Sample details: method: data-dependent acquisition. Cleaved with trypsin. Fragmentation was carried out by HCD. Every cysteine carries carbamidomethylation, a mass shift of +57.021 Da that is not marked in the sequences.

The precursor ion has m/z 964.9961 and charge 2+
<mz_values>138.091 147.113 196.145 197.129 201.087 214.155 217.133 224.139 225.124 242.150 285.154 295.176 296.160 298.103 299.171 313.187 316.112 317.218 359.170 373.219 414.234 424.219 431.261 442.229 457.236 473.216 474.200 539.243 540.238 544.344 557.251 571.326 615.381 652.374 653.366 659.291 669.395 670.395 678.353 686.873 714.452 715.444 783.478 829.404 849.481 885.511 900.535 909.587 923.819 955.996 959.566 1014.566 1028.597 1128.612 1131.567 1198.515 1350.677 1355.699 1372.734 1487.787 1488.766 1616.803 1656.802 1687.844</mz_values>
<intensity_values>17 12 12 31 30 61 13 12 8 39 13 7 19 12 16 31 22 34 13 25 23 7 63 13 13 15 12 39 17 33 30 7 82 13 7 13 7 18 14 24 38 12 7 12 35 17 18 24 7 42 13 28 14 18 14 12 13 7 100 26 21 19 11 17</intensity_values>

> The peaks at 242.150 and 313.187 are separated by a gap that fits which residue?
Gap 71.037: alanine (A), residue mass 71.037.

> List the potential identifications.
QLAEDPFNNWVALNK(ac)K
Probability: 0.90

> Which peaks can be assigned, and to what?
mz,ion
147.113,y1
317.218,y2
431.261,y3
544.344,y4
615.381,y5
714.452,y6
900.535,y7
1014.566,y8
1128.612,y9
1372.734,y11
686.873,y11^2
1616.803,y13
1687.844,y14
242.150,b2
313.187,b3
442.229,b4
557.251,b5
414.234,y3-NH3
1355.699,y11-NH3
678.353,y11-NH3^2
224.139,b2-H2O
225.124,b2-NH3
295.176,b3-H2O
296.160,b3-NH3
424.219,b4-H2O
539.243,b5-H2O
1198.515,b10-NH3
214.155,a2
955.996,prec-H2O^2
201.087,int(AE)
285.154,int(NK(ac))
298.103,int(AED-H2O)
299.171,int(ALN)
316.112,int(AED)
359.170,int(PFN)
473.216,int(PFNN)
474.200,int(DPFN)
659.291,int(PFNNW)

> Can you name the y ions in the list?
y1, y2, y3, y4, y5, y6, y7, y8, y9, y11, y13 and y14.

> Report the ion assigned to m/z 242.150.
Identity of m/z 242.150: b2 - the first 2 residues (QL), charge 1+.

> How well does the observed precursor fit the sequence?
We calculate m/z 964.9969, so the error is -0.8 ppm.

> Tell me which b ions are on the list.
b2, b3, b4 and b5.